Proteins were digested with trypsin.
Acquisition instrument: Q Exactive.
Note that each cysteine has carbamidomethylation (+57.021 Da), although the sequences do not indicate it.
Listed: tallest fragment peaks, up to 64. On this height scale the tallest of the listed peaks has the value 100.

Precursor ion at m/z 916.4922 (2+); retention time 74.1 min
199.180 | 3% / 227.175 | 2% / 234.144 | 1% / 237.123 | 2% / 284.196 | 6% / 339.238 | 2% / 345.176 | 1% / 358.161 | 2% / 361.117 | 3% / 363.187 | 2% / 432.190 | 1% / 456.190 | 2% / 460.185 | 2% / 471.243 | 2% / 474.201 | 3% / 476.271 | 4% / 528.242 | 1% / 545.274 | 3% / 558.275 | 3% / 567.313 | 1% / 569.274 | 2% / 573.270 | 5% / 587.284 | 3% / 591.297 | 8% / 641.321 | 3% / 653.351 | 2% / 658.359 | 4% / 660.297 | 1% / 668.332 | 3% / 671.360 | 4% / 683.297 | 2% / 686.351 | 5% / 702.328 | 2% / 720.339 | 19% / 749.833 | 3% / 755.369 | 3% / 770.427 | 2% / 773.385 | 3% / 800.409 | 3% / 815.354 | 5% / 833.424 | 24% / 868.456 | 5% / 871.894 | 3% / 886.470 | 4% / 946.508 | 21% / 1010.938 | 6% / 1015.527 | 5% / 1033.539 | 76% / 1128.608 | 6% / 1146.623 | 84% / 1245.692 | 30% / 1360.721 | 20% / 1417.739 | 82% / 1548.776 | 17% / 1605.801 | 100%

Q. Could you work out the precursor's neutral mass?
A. Applying (m/z − 1.00728) × 2 yields 1830.970 Da.

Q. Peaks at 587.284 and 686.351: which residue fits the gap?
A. Observed 99.067, residue mass 99.068, matched to valine (V).

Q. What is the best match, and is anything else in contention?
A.
  ILGMGDVLSLIEDIESK, 99%

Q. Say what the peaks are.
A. 199.180 a2, 227.175 b2, 234.144 y2, 284.196 b3, 345.176 y3-H2O, 358.161 IED internal, 361.117 GMGD internal, 363.187 y3, 471.243 LIED internal, 476.271 y4, 569.274 b6-H2O, 587.284 b6, 591.297 y5, 658.359 a7, 686.351 b7, 702.328 y6-H2O, 720.339 y6, 833.424 y7, 868.456 b9-H2O, 886.470 b9, 946.508 y8, 1015.527 y9-H2O, 1033.539 y9, 1128.608 y10-H2O, 1146.623 y10, 1245.692 y11, 1360.721 y12, 1417.739 y13, 1548.776 y14, 1605.801 y15

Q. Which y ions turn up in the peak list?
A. y2, y3, y4, y5, y6, y7, y8, y9, y10, y11, y12, y13, y14 and y15.